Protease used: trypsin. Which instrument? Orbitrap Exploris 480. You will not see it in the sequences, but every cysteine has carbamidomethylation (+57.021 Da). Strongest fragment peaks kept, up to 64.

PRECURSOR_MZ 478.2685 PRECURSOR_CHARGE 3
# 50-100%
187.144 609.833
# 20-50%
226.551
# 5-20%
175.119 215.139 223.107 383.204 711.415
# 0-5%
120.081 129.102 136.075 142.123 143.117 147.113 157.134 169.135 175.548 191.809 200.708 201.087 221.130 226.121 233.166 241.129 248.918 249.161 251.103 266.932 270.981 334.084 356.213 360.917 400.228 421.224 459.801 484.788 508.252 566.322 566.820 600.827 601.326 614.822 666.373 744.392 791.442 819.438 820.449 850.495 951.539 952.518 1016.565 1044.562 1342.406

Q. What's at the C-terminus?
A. R, arginine.

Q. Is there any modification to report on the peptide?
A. Nope.

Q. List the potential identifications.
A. TISYTRPTLPQR
Probability correct: 0.99

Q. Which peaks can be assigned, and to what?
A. 609.83 y10(2+); 187.14 a2; 711.42 y6; 175.12 y1; 223.11 int SY-28; 215.14 b2; 383.20 y3-17; 566.82 y9(2+) iso1; 666.37 y11(2+); 136.08 imm. Y; 484.79 y8(2+); 400.23 y3; 566.32 y9(2+); 819.44 b7; 951.54 y8-17; 251.10 int SY; 791.44 a7; 508.25 int SYTR; 601.33 y10-17(2+); 226.12 int PQ; 600.83 y10-18(2+); 356.21 y6(2+); 850.50 y7-17

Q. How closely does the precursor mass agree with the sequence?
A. With a calculated m/z of 478.2684, the error comes to +0.2 ppm.

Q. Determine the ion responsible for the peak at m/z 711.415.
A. m/z 711.415 = y6; the last 6 residues (PTLPQR), charge 1+.

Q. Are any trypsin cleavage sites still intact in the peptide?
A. It has none.